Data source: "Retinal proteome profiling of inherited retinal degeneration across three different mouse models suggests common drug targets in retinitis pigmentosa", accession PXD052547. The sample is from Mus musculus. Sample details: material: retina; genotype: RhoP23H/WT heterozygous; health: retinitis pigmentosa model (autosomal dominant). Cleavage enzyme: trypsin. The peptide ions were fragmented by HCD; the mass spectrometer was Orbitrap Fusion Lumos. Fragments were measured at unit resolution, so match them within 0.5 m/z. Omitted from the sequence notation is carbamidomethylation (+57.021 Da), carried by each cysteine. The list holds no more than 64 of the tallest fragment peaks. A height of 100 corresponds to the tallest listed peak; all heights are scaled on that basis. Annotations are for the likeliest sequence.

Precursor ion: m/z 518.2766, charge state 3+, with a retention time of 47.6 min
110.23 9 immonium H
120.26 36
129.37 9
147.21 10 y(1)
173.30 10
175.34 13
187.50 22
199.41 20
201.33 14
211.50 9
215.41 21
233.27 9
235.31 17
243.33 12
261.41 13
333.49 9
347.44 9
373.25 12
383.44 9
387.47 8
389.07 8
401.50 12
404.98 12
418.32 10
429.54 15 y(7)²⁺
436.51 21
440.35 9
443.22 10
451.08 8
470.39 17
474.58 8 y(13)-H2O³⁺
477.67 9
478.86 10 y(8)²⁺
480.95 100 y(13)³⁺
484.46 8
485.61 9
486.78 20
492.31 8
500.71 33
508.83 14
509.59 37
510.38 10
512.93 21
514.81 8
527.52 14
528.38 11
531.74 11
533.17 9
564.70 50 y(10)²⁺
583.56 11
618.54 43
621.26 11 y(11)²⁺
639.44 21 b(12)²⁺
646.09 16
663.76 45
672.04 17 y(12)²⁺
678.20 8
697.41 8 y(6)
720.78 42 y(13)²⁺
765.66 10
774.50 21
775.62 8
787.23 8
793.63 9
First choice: IPTITAVCNLHGEK
Estimated confidence: secure
Monoisotopic mass: 1551.8079 Da
Precursor error: +0.0 ppm
Cleavages seen: 9 of 13
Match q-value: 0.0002
Measured neutral mass: 1551.808 Da
Stretches of unproven order: T5-A6, N9-G12